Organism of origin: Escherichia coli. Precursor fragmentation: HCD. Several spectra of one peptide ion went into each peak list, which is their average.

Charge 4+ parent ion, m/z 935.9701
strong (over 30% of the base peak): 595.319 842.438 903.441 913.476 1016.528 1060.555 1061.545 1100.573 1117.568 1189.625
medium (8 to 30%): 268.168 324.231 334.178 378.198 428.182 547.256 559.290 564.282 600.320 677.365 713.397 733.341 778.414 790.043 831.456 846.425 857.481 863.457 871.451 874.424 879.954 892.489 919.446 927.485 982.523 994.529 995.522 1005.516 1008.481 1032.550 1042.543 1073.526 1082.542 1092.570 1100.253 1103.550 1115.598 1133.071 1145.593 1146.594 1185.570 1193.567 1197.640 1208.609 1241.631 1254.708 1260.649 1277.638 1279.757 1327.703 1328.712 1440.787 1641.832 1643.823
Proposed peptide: ALM(ox)M(ox)STNNILSPAN(deam)GEPIIVPSQDVVLGLYYMTR
ID confidence: probable, 90%
PTMs: oxidation on M3, oxidation on M4 and deamidation on N14; Theoretical neutral mass: 3739.8511 Da; Matched intensity: 19%; Bond coverage: 9 of 33; Protein match: DNA-directed RNA polymerase subunit beta' (rpoC, P0A8T7); Species: Escherichia coli
Identified fragments: 903.441 = y7, 1016.528 = y8, 1641.832 = y14, 1115.598 = y9, 927.485 = y16 2+, 846.425 = y6, 268.168 = b3-CH4SO, 1103.550 = b10-H2O, 1008.481 = b9, 733.341 = y5, 1241.631 = b12-CH4SO, 1032.550 = y18 2+, 1197.640 = y10-NH3